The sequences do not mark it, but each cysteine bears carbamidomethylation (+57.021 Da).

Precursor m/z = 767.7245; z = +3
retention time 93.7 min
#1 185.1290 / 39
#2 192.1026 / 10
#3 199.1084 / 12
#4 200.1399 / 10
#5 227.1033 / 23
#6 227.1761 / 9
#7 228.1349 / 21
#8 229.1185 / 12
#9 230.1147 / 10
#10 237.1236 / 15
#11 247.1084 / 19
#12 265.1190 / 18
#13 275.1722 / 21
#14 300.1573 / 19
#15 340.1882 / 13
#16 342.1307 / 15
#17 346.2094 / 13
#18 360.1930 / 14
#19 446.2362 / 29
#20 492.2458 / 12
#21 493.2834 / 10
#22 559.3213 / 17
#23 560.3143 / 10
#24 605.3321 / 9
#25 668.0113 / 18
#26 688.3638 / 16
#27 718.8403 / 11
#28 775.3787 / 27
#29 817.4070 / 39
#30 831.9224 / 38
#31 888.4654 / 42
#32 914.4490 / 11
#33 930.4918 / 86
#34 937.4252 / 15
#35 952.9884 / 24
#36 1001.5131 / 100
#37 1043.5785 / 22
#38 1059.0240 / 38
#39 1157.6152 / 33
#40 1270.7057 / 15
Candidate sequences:
  ALDPELLLLRDDGEEEFAGAK, probability 99%
PTMs: none
Formula: C101H161N25O36
Explained intensity: 56%
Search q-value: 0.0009
From protein: Cell cycle and apoptosis regulator protein 2 (CCAR2, Q8N163)
Cleavage: one end was not made by the enzyme
Annotated peaks: b2 at 185.1290, int PE-CO at 199.1084, y2-H2O at 200.1399, int PE at 227.1033, int LL at 227.1761, int LD at 229.1185, y3 at 275.1722, b3 at 300.1573, int PEL at 340.1882, int DPE at 342.1307, y4 at 346.2094, y5 at 493.2834, y18 3+ at 668.0113, y13 2+ at 718.8403, y14 2+ at 775.3787, y15 2+ at 831.9224, y16 2+ at 888.4654, y9 at 937.4252, y17 2+ at 952.9884, y18 2+ at 1001.5131, y19 2+ at 1059.0240

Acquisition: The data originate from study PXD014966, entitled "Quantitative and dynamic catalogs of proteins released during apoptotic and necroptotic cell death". The sample originates from Homo sapiens. Recorded for this sample: time: 7 h; method: label-free. Proteolysis was carried out with trypsin. Method used for fragmentation: HCD.